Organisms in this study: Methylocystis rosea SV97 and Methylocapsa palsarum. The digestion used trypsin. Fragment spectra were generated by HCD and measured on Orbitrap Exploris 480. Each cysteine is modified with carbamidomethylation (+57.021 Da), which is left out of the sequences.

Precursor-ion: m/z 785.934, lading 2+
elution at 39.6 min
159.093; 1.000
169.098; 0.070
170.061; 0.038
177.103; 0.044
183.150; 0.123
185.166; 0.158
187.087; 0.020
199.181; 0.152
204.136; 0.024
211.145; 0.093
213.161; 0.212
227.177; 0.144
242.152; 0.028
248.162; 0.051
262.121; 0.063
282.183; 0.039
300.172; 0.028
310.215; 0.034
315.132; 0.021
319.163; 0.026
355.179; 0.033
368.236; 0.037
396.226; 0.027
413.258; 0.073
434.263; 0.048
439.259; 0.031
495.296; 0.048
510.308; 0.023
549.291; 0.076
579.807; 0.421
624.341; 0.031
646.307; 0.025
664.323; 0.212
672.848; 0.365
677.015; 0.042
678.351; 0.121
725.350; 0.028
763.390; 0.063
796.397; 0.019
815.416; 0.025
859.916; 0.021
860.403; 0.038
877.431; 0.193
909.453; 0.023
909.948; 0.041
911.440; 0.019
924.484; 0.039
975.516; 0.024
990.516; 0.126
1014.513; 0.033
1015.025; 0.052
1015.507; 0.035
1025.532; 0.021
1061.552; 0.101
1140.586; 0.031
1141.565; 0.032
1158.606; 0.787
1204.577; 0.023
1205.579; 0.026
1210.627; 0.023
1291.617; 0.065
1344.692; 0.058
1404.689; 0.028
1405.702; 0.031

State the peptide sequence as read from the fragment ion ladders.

The precursor appears at m/z 785.934 with charge 2+; its neutral mass is 1569.853 Da.

y series, reading in from the C-terminus, initial value water plus a proton (19.018):
y2 248.162: +229.144 = tentatively K + T, order unknown
y4 434.263: +186.101 = tentatively S + V, order unknown
y5 549.291: +115.028 = D
y6 664.323: +115.032 = perhaps D
y7 763.390: +99.067 = V
y8 877.431: +114.041 = N
y9 990.516: +113.085 = L/I
y10 1061.552: +71.036 = A
y11 1158.606: +97.054 = P
y12 1344.692: +186.086 = W
Remaining mass between the last y ion and MH+: 226.17 = perhaps L/I + L/I

We read the b series from the N-terminus, starting from a proton (1.007):
b2 227.177: +226.170 = perhaps L/I + L/I
b3 413.258: +186.081 = W
b4 510.308: +97.050 = P

Reading, N- to C-terminus: [gap 226.170]WPALNV[gap 115.032]D[gap 186.101][gap 229.144] (unresolved stretches are given as masses). L stands for leucine or isoleucine, which have the same mass.

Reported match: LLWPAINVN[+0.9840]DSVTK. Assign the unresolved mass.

226.170 Da is LL, whose residues add up to 226.168.
115.032 Da is N[+0.9840], whose residues add up to 115.027.
186.101 Da is SV, whose residues add up to 186.100.
229.144 Da is TK, whose residues add up to 229.143.
Total: 1569.840 Da calculated, 1569.853 Da from the precursor.

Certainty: 0.99
Assignments: 159.093 (imm(W)); 1158.606 (y11); 579.807 (y11++); 672.848 (y12++); 664.323 (y6); 877.431 (y8); 199.181 (a2); 227.177 (b2); 990.516 (y9); 1061.552 (y10); 549.291 (y5); 413.258 (b3); 169.098 (internal-PA); 763.390 (y7); 1344.692 (y12); 248.162 (y2); 434.263 (y4); 495.296 (internal-PAINV); 282.183 (internal-PAI); 860.403 (y8-NH3); 355.179 (internal-WPA); 1140.586 (y11-H2O); 300.172 (internal-LW); 396.226 (internal-PAIN); 646.307 (y6-H2O); 510.308 (b4)